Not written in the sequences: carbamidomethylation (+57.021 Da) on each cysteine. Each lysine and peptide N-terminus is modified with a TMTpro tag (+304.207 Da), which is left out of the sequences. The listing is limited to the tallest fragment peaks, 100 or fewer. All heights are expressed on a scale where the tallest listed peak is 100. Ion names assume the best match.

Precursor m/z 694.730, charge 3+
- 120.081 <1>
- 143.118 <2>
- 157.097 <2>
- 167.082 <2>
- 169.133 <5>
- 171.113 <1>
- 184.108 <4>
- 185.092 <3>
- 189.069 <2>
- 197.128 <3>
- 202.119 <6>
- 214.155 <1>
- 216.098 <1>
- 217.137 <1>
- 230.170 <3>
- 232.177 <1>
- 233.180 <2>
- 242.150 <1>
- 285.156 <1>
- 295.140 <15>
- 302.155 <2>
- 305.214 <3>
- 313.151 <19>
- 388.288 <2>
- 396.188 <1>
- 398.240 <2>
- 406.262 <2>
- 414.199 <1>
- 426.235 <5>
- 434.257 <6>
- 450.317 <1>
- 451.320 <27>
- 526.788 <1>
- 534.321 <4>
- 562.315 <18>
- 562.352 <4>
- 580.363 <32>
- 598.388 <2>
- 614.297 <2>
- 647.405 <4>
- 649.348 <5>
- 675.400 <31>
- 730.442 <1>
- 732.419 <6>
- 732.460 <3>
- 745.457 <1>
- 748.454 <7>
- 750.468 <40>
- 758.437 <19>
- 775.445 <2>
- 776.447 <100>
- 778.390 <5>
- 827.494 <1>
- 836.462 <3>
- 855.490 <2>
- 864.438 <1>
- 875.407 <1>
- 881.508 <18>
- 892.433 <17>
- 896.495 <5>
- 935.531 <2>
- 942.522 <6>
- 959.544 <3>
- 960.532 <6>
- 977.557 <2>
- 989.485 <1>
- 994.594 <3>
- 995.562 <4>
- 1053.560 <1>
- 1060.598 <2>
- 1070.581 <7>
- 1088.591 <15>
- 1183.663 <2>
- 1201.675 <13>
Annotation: y1 at 451.320, y2 at 580.363, y4 at 750.468, y5 at 881.508, y6 at 994.594, b1 at 434.257, b2 at 562.315, b3 at 675.400, b4 at 776.447, b6 at 960.532, b7 at 1088.591, b8 at 1201.675, y2-H2O at 562.352, y4-H2O at 732.460, y6-NH3 at 977.557, b4-H2O at 758.437, b5-H2O at 855.490, b6-H2O at 942.522, b7-H2O at 1070.581, b8-H2O at 1183.663, a1 at 406.262, a2 at 534.321, a3 at 647.405, a4 at 748.454, a7 at 1060.598, internal GL-CO at 143.118, internal PS-CO at 157.097, internal PS-H2O at 167.082, internal GL at 171.113, internal PS at 185.092, internal MG at 189.069, internal QL-CO at 214.155, internal SQ at 216.098, internal QL at 242.150, internal PSQ-H2O at 295.140, internal LMG at 302.155, internal PSQ at 313.151, internal TPSQ at 414.199, internal PSQL at 426.235, internal PSQLMG at 614.297, tag ion at 305.214
Peptide: EQLTPSQLMGLEK (very high, 99%)
Theoretical neutral mass: 2081.1688 Da
Bonds covered: 10 of 12
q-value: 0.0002
Protein: Transcription factor A, mitochondrial (Tfam, Q91ZW1)
Species: Rattus norvegicus
Precursor neutral mass: 2081.168 Da
Order not fixed by the main ion series: P5-S6, G10-L11

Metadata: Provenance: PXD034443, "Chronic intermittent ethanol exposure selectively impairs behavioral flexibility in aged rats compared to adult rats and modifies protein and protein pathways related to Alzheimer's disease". The specimen is from Rattus norvegicus. Experimental condition: material: hippocampus; time: aged (70 weeks old at start); tmt mix: ethanol gavage and water gavage rats; fraction: 6. Proteins were subjected to digestion with trypsin. Measured on Q Exactive HF.